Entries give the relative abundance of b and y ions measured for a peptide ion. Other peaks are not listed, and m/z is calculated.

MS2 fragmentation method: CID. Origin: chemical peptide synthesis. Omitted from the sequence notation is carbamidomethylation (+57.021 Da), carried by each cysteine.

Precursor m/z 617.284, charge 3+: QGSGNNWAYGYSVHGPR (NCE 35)
m=175.1190 i=4 "y1"
m=186.0873 i=9 "b2"
m=233.6297 i=10 "y4^2"
m=272.1717 i=10 "y2"
m=273.1194 i=4 "b3"
m=283.1639 i=8 "y5^2"
m=326.6799 i=15 "y6^2"
m=329.1932 i=42 "y3"
m=330.1408 i=11 "b4"
m=408.2116 i=27 "y7^2"
m=436.7223 i=45 "y8^2"
m=444.1837 i=11 "b5"
m=466.2521 i=49 "y4"
m=518.2540 i=79 "y9^2"
m=553.7725 i=100 "y10^2"
m=558.2267 i=12 "b6"
m=565.3205 i=29 "y5"
m=646.8122 i=44 "y11^2"
m=652.3525 i=34 "y6"
m=703.8336 i=88 "y12^2"
m=744.3060 i=6 "b7"
m=760.8551 i=58 "y13^2"
m=761.3289 i=58 "b14^2"
m=789.3658 i=34 "y14^2"
m=789.8397 i=34 "b15^2"
m=815.3431 i=18 "b8"
m=815.4158 i=18 "y7"
m=832.8818 i=47 "y15^2"
m=838.3660 i=10 "b16^2"
m=861.3926 i=32 "y16^2"
m=872.4373 i=33 "y8"
m=978.4064 i=3 "b9"
m=1035.4279 i=26 "b10"
m=1035.5006 i=26 "y9"
m=1106.5377 i=12 "y10"
m=1285.5232 i=1 "b12"

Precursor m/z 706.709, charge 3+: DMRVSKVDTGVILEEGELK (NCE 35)
m=202.0916 i=1 "b3^2"
m=247.0747 i=1 "b2"
m=260.1969 i=12 "y2"
m=288.1554 i=1 "y5^2"
m=295.1418 i=1 "b5^2"
m=359.1892 i=3 "b6^2"
m=389.2395 i=2 "y3"
m=403.1758 i=8 "b3"
m=408.7234 i=12 "b7^2"
m=446.2609 i=14 "y4"
m=466.2369 i=22 "b8^2"
m=502.2442 i=9 "b4"
m=515.2950 i=4 "y9^2"
m=516.7607 i=6 "b9^2"
m=545.2715 i=8 "b10^2"
m=575.3035 i=19 "y5"
m=589.2762 i=15 "b5"
m=594.8057 i=18 "b11^2"
m=651.3477 i=29 "b12^2"
m=651.8430 i=29 "y12^2"
m=701.3772 i=1 "y13^2"
m=717.3712 i=12 "b6"
m=765.4247 i=2 "y14^2"
m=772.4111 i=12 "b14^2"
m=808.9407 i=3 "y15^2"
m=816.4396 i=15 "b7"
m=817.4302 i=76 "y7"
m=836.9324 i=11 "b15^2"
m=858.4749 i=4 "y16^2"
m=865.4431 i=7 "b16^2"
m=929.9644 i=25 "b17^2"
m=930.5142 i=100 "y8"
m=931.4666 i=45 "b8"
m=936.5255 i=4 "y17^2"
m=986.5064 i=10 "b18^2"
m=1029.5826 i=11 "y9"
m=1032.5143 i=2 "b9"
m=1086.6041 i=15 "y10"
m=1089.5358 i=2 "b10"
m=1187.6519 i=13 "y11"
m=1188.6041 i=9 "b11"
m=1301.6882 i=1 "b12"
m=1302.6787 i=6 "y12"
m=1401.7472 i=1 "y13"
m=1543.8148 i=1 "b14"
m=1616.8741 i=1 "y15"

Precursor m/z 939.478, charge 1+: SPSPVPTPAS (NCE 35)
m=272.1241 i=1 "b3"
m=274.1397 i=17 "y3"
m=369.1768 i=1 "b4"
m=375.1874 i=2 "y4"
m=468.2453 i=31 "b5"
m=472.2402 i=100 "y5"
m=565.2980 i=2 "b6"
m=571.3086 i=4 "y6"
m=666.3457 i=38 "b7"
m=668.3614 i=53 "y7"
m=755.3934 i=35 "y8"
m=763.3985 i=1 "b8"
m=834.4356 i=43 "b9"
m=852.4462 i=4 "y9"

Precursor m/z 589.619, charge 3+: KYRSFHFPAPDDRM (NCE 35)
m=211.0968 i=1 "y3^2"
m=268.1530 i=1 "b4^2"
m=292.1656 i=1 "b2"
m=306.1594 i=5 "y2"
m=317.1367 i=5 "y5^2"
m=352.6552 i=1 "y6^2"
m=401.1816 i=25 "y7^2"
m=410.2166 i=14 "b6^2"
m=421.1864 i=18 "y3"
m=448.2667 i=2 "b3"
m=474.7158 i=15 "y8^2"
m=483.7509 i=86 "b7^2"
m=535.2987 i=4 "b4"
m=536.2133 i=4 "y4"
m=543.2453 i=2 "y9^2"
m=567.7958 i=22 "b9^2"
m=616.3222 i=2 "b10^2"
m=633.2661 i=30 "y5"
m=660.2955 i=2 "y11^2"
m=673.8356 i=31 "b11^2"
m=682.3671 i=3 "b5"
m=704.3032 i=9 "y6"
m=731.3491 i=11 "b12^2"
m=738.3461 i=4 "y12^2"
m=801.3560 i=100 "y7"
m=809.3997 i=12 "b13^2"
m=819.4260 i=24 "b6"
m=948.4244 i=3 "y8"
m=966.4944 i=19 "b7"
m=1063.5472 i=1 "b8"
m=1085.4833 i=1 "y9"
m=1134.5844 i=1 "b9"
m=1232.5518 i=1 "y10"

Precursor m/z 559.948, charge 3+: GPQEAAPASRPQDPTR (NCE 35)
m=175.1190 i=3 "y1"
m=187.1133 i=1 "y3^2"
m=276.1666 i=1 "y2"
m=283.1401 i=6 "b3"
m=357.1825 i=1 "y6^2"
m=373.2194 i=48 "y3"
m=412.1827 i=14 "b4"
m=435.2330 i=2 "y7^2"
m=478.7491 i=3 "y8^2"
m=483.2198 i=20 "b5"
m=483.2436 i=20 "b10^2"
m=488.2463 i=1 "y4"
m=514.2676 i=3 "y9^2"
m=531.7700 i=1 "b11^2"
m=554.2569 i=6 "b6"
m=562.7940 i=3 "y10^2"
m=598.3126 i=67 "y11^2"
m=616.3049 i=1 "y5"
m=633.8311 i=53 "y12^2"
m=651.3097 i=1 "b7"
m=653.3127 i=16 "b13^2"
m=698.3524 i=100 "y13^2"
m=713.3577 i=4 "y6"
m=722.3468 i=1 "b8"
m=752.3630 i=36 "b15^2"
m=762.3817 i=34 "y14^2"
m=809.3788 i=1 "b9"
m=869.4588 i=1 "y7"
m=965.4799 i=1 "b10"

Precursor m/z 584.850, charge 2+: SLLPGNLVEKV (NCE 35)
m=201.1234 i=17 "b2"
m=246.1812 i=5 "y2"
m=294.1918 i=1 "y5^2"
m=314.2074 i=35 "b3"
m=351.2133 i=1 "y6^2"
m=375.2238 i=4 "y3"
m=379.7240 i=1 "y7^2"
m=411.2602 i=6 "b4"
m=428.2504 i=48 "y8^2"
m=468.2816 i=13 "b5"
m=474.2922 i=6 "y4"
m=484.7924 i=54 "y9^2"
m=526.3110 i=50 "b10^2"
m=541.3344 i=20 "y10^2"
m=695.4086 i=3 "b7"
m=701.4192 i=1 "y6"
m=758.4407 i=4 "y7"
m=794.4771 i=5 "b8"
m=855.4935 i=100 "y8"
m=923.5197 i=9 "b9"
m=968.5775 i=11 "y9"
m=1051.6146 i=10 "b10"

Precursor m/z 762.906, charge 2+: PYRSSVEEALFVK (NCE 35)
m=246.1812 i=14 "y2"
m=261.1234 i=5 "b2"
m=345.6821 i=1 "b6^2"
m=393.2496 i=28 "y3"
m=410.2034 i=11 "b7^2"
m=417.2245 i=16 "b3"
m=418.2316 i=6 "y7^2"
m=467.7658 i=2 "y8^2"
m=474.7247 i=22 "b8^2"
m=504.2565 i=5 "b4"
m=506.3337 i=15 "y4"
m=510.2433 i=100 "b9^2"
m=511.2819 i=2 "y9^2"
m=566.7853 i=51 "b10^2"
m=577.3708 i=77 "y5"
m=591.2885 i=7 "b5"
m=640.3195 i=18 "b11^2"
m=689.8537 i=13 "b12^2"
m=690.3569 i=20 "b6"
m=706.4134 i=28 "y6"
m=714.3801 i=12 "y12^2"
m=819.3995 i=38 "b7"
m=835.4560 i=7 "y7"
m=934.5244 i=3 "y8"
m=948.4421 i=50 "b8"
m=1019.4792 i=54 "b9"
m=1021.5565 i=9 "y9"
m=1108.5885 i=12 "y10"
m=1132.5634 i=85 "b10"
m=1264.6896 i=1 "y11"
m=1279.6317 i=82 "b11"
m=1378.7002 i=54 "b12"
m=1427.7529 i=1 "y12"

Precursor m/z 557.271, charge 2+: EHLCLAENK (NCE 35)
m=231.1214 i=1 "y4^2"
m=261.1557 i=27 "y2"
m=267.1088 i=27 "b2"
m=327.1574 i=1 "b5^2"
m=380.1928 i=20 "b3"
m=390.1983 i=19 "y3"
m=424.2207 i=1 "y7^2"
m=427.1973 i=1 "b7^2"
m=461.2354 i=34 "y4"
m=492.7502 i=20 "y8^2"
m=540.2235 i=26 "b4"
m=574.3195 i=22 "y5"
m=653.3076 i=9 "b5"
m=724.3447 i=11 "b6"
m=734.3502 i=73 "y6"
m=847.4342 i=100 "y7"
m=853.3873 i=26 "b7"
m=967.4302 i=7 "b8"
m=984.4931 i=1 "y8"

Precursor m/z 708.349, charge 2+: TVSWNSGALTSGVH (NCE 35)
m=201.1234 i=2 "b2"
m=255.1452 i=1 "y2"
m=288.1554 i=7 "b3"
m=312.1666 i=6 "y3"
m=371.1981 i=1 "y8^2"
m=399.1987 i=16 "y4"
m=474.2347 i=3 "b4"
m=500.2463 i=31 "y5"
m=564.7753 i=9 "y11^2"
m=588.2776 i=8 "b5"
m=608.2913 i=64 "y12^2"
m=613.3304 i=28 "y6"
m=675.3097 i=6 "b6"
m=684.3675 i=11 "y7"
m=732.3311 i=1 "b7"
m=741.3890 i=40 "y8"
m=803.3682 i=3 "b8"
m=828.4210 i=47 "y9"
m=916.4523 i=4 "b9"
m=942.4639 i=100 "y10"
m=1017.5000 i=3 "b10"
m=1104.5320 i=2 "b11"
m=1128.5432 i=19 "y11"
m=1161.5535 i=1 "b12"
m=1215.5753 i=42 "y12"
m=1260.6219 i=7 "b13"

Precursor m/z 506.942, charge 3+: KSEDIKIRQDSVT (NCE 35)
m=173.0921 i=1 "b3^2"
m=216.1343 i=1 "b2"
m=219.1339 i=1 "y2"
m=287.1476 i=1 "b5^2"
m=306.1660 i=1 "y3"
m=345.1768 i=2 "b3"
m=351.1951 i=1 "b6^2"
m=353.1799 i=1 "y6^2"
m=409.7220 i=1 "y7^2"
m=421.1929 i=3 "y4"
m=460.2038 i=33 "b4"
m=473.7694 i=8 "y8^2"
m=485.7876 i=12 "b8^2"
m=530.3115 i=48 "y9^2"
m=549.2515 i=2 "y5"
m=549.8170 i=2 "b9^2"
m=573.2878 i=5 "b5"
m=587.8250 i=4 "y10^2"
m=607.3304 i=10 "b10^2"
m=650.8464 i=11 "b11^2"
m=652.3463 i=6 "y11^2"
m=695.8622 i=36 "y12^2"
m=700.3806 i=100 "b12^2"
m=701.3828 i=26 "b6"
m=705.3526 i=2 "y6"
m=814.4669 i=1 "b7"
m=818.4366 i=3 "y7"
m=946.5316 i=1 "y8"
m=970.5680 i=1 "b8"
m=1098.6266 i=1 "b9"
m=1174.6426 i=1 "y10"
m=1213.6536 i=1 "b10"

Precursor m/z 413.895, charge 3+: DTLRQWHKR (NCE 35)
m=152.1106 i=1 "y2^2"
m=175.1190 i=42 "y1"
m=217.0819 i=11 "b2"
m=220.6400 i=15 "y3^2"
m=303.2139 i=41 "y2"
m=307.6665 i=2 "b5^2"
m=313.6797 i=10 "y4^2"
m=330.1660 i=5 "b3"
m=377.7090 i=31 "y5^2"
m=440.2728 i=48 "y3"
m=455.7596 i=46 "y6^2"
m=469.2356 i=21 "b7^2"
m=486.2671 i=12 "b4"
m=512.3016 i=100 "y7^2"
m=533.2831 i=53 "b8^2"
m=562.8254 i=7 "y8^2"
m=614.3256 i=13 "b5"
m=626.3521 i=6 "y4"
m=754.4107 i=1 "y5"
m=800.4050 i=4 "b6"
m=910.5118 i=1 "y6"
m=937.4639 i=3 "b7"
m=1065.5588 i=1 "b8"

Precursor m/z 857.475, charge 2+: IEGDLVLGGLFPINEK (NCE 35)
m=243.1339 i=1 "b2"
m=276.1554 i=1 "y2"
m=300.1554 i=1 "b3"
m=390.1983 i=8 "y3"
m=415.1823 i=6 "b4"
m=487.7689 i=1 "y9^2"
m=503.2824 i=1 "y4"
m=528.2664 i=4 "b5"
m=544.3110 i=1 "y10^2"
m=600.3351 i=94 "y5"
m=627.3348 i=29 "b6"
m=650.3872 i=1 "y12^2"
m=707.9006 i=1 "y13^2"
m=736.4114 i=4 "y14^2"
m=740.4189 i=31 "b7"
m=747.4036 i=50 "y6"
m=797.4404 i=15 "b8"
m=800.9327 i=2 "y15^2"
m=860.4876 i=1 "y7"
m=917.5091 i=36 "y8"
m=967.5459 i=29 "b10"
m=974.5306 i=100 "y9"
m=1087.6146 i=87 "y10"
m=1114.6143 i=67 "b11"
m=1186.6830 i=22 "y11"
m=1211.6670 i=2 "b12"
m=1299.7671 i=6 "y12"
m=1324.7511 i=14 "b13"
m=1414.7941 i=1 "y13"
m=1438.7941 i=3 "b14"
m=1471.8156 i=3 "y14"
m=1567.8367 i=4 "b15"
m=1600.8582 i=1 "y15"

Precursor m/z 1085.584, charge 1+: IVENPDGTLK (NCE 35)
m=342.2024 i=1 "b3"
m=361.2445 i=2 "y3"
m=418.2660 i=55 "y4"
m=456.2453 i=13 "b4"
m=533.2930 i=6 "y5"
m=553.2980 i=5 "b5"
m=630.3457 i=100 "y6"
m=668.3250 i=8 "b6"
m=725.3464 i=6 "b7"
m=744.3887 i=68 "y7"
m=826.3941 i=19 "b8"
m=873.4312 i=38 "y8"
m=939.4782 i=24 "b9"
m=972.4996 i=6 "y9"

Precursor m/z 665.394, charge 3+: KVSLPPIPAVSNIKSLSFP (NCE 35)
m=228.1707 i=1 "b2"
m=263.1390 i=2 "y2"
m=263.1734 i=2 "b5^2"
m=311.6998 i=1 "b6^2"
m=315.2027 i=1 "b3"
m=350.1711 i=1 "y3"
m=368.2418 i=1 "b7^2"
m=396.2367 i=1 "y7^2"
m=428.2867 i=3 "b4"
m=452.2867 i=1 "b9^2"
m=453.2582 i=1 "y8^2"
m=463.2551 i=1 "y4"
m=501.8210 i=2 "b10^2"
m=525.3395 i=1 "b5"
m=545.3370 i=2 "b11^2"
m=546.3084 i=1 "y10^2"
m=550.2871 i=1 "y5"
m=581.8270 i=1 "y11^2"
m=602.3585 i=1 "b12^2"
m=630.3533 i=6 "y12^2"
m=658.9005 i=1 "b13^2"
m=678.3821 i=4 "y6"
m=722.9479 i=1 "b14^2"
m=735.4218 i=5 "y14^2"
m=735.4763 i=5 "b7"
m=766.4639 i=1 "b15^2"
m=783.9481 i=1 "y15^2"
m=791.4662 i=2 "y7"
m=823.0060 i=11 "b16^2"
m=832.5291 i=1 "b8"
m=840.4902 i=1 "y16^2"
m=866.5220 i=26 "b17^2"
m=903.5662 i=1 "b9"
m=905.5091 i=1 "y8"
m=933.5404 i=1 "y18^2"
m=940.0562 i=100 "b18^2"
m=992.5411 i=1 "y9"
m=1002.6346 i=1 "b10"
m=1089.6666 i=1 "b11"
m=1091.6095 i=1 "y10"
m=1162.6466 i=1 "y11"
m=1203.7096 i=1 "b12"
m=1259.6995 i=1 "y12"
m=1316.7937 i=1 "b13"
m=1566.8890 i=1 "y15"
m=1645.0048 i=1 "b16"